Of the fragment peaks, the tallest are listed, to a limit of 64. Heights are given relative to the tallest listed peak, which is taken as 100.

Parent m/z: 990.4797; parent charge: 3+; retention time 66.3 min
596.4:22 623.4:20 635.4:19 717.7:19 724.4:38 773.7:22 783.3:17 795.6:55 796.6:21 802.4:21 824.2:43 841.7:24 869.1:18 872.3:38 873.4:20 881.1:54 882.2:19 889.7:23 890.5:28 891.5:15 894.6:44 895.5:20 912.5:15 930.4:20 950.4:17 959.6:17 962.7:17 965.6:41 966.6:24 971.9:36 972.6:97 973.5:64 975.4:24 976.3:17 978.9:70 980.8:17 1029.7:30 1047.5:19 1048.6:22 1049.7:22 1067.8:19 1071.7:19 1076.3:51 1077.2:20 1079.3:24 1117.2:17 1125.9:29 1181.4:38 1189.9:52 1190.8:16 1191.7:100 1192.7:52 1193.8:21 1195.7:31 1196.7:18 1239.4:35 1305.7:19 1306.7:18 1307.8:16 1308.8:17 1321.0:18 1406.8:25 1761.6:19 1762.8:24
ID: QGGSYVQVSDEHYITNPEAVATFTSIR, near certain
Mods: none | Chemical formula: C130H197N35O45 | Theoretical neutral mass: 2968.4203 Da | Mass error: -1.0 ppm | Intensity explained: 44% | Bond coverage: 14 of 26 | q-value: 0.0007 | Organism: Butyrivibrio fibrisolvens | Observed mass: 2968.417 Da | Order not shown by the fragments: Q1-S4, S9-D10, E11-I14, P17-E18, F23-R27
Interpreted peaks: 596.4 y11^2+; 623.4 y5; 724.4 y6; 795.6 y7; 796.6 y7 isotope; 802.4 b8-NH3; 881.1 y23^3+ or b16-H2O^2+; 894.6 y8; 895.5 y8 isotope; 965.6 y9; 966.6 y9 isotope; 975.4 y17^2+; 1029.7 b19-H2O^2+; 1076.3 y19^2+; 1125.9 y20^2+; 1189.9 y21^2+; 1191.7 y11; 1192.7 y11 isotope; 1239.4 y22^2+; 1305.7 y12; 1306.7 y12 isotope; 1321.0 y23^2+; 1406.8 y13

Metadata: Sample details: medium: YCFA medium. The digesting enzyme was trypsin. Fragmentation method: CID. Expect fragment mass errors of up to 0.5 m/z.